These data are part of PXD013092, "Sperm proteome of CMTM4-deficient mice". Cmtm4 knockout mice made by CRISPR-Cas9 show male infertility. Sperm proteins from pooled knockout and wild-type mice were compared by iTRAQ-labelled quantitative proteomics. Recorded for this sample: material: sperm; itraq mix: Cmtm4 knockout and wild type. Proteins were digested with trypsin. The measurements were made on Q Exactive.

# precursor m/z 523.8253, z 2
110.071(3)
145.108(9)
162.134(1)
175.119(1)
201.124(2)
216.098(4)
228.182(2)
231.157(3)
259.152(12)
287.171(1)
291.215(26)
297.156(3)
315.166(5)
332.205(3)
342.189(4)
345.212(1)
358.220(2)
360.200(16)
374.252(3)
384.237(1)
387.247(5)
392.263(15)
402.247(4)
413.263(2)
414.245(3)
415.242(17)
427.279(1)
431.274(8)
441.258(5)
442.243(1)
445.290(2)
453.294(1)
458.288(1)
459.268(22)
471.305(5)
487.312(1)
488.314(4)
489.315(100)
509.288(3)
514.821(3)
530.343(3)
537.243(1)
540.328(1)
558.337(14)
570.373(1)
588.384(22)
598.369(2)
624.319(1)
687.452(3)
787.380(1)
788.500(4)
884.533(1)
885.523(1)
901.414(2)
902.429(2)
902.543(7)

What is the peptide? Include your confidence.
[iTRAQ4plex]-NTVVPTK[iTRAQ4plex]
Conf.: 99%

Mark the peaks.
489.315 is y3 | 291.215 is y1 | 459.268 is b3 | 588.384 is y4 | 360.200 is b2 | 392.263 is y2 | 558.337 is b4 | 259.152 is b1 | 145.108 is intact tag | 431.274 is a3 | 441.258 is b3-18 | 471.305 is y3-18 | 788.500 is y6 | 342.189 is b2-18 | 514.821 is precursor-18^2 | 687.452 is y5 | 231.157 is a1 | 332.205 is a2 | 374.252 is y2-18 | 530.343 is a4 | 201.124 is int TV | 442.243 is b3-17 | 570.373 is y4-18 | 540.328 is b4-18